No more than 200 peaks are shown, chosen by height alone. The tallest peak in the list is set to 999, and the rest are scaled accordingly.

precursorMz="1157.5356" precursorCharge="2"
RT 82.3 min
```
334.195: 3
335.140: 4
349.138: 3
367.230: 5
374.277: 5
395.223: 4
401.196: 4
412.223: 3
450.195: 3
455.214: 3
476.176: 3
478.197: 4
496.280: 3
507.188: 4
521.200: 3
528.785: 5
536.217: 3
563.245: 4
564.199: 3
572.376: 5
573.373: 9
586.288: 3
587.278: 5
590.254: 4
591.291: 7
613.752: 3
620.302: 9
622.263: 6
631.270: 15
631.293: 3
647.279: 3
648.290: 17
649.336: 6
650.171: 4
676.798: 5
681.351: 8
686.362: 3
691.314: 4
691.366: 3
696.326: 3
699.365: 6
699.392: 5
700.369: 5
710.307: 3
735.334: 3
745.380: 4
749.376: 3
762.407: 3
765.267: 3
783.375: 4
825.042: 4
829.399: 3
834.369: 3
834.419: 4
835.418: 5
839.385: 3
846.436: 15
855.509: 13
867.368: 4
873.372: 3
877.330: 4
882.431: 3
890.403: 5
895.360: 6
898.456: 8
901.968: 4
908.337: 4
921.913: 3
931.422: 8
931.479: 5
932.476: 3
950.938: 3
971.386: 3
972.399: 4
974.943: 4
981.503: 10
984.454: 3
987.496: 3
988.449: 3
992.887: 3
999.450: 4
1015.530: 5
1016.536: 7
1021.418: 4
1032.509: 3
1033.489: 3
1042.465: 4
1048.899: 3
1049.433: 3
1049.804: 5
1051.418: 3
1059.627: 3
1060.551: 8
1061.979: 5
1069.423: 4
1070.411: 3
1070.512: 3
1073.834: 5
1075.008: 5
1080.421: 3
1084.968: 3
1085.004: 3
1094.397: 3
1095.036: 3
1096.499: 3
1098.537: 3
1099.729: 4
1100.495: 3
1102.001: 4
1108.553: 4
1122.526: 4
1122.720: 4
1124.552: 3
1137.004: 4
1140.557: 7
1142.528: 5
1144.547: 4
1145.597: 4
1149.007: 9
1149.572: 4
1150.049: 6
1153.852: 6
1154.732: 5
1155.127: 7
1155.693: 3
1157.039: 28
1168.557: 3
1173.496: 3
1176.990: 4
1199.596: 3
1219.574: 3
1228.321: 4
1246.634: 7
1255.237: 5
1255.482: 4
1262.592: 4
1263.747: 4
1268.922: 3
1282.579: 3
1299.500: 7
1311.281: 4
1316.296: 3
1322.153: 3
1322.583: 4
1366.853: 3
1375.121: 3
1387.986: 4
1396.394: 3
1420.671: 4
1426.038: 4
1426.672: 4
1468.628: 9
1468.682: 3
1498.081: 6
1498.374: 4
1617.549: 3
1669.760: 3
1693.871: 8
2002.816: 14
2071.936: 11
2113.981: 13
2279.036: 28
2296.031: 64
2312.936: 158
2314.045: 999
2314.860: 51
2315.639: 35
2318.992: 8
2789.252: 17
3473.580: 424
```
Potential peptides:
1) SNFEGLSC[Carbamidomethyl]SSTEC[Carbamidomethyl]PWQALLK (60%)
Measured neutral mass: 2313.057 Da
Assigned peaks: 450.195 [a4], 478.197 [b4], 572.376 [y5], 620.302 [a6], 631.270 [b6-NH3], 648.290 [b6], 735.334 [b7], 855.509 [y7], 867.368 [a8], 895.360 [b8], 974.943 [y17-NH3++], 1015.530 [y8], 1016.536 [y8 M+1], 1051.418 [b10-H2O], 1069.423 [b10], 1149.007 [precursor-NH3++], 1299.500 [b12], 2314.045 [precursor]

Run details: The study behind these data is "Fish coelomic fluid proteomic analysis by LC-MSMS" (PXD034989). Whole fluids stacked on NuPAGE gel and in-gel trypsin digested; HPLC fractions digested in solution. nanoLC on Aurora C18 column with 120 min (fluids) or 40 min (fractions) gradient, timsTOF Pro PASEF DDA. Proteolysis was carried out with trypsin. The instrument used was timsTOF Pro.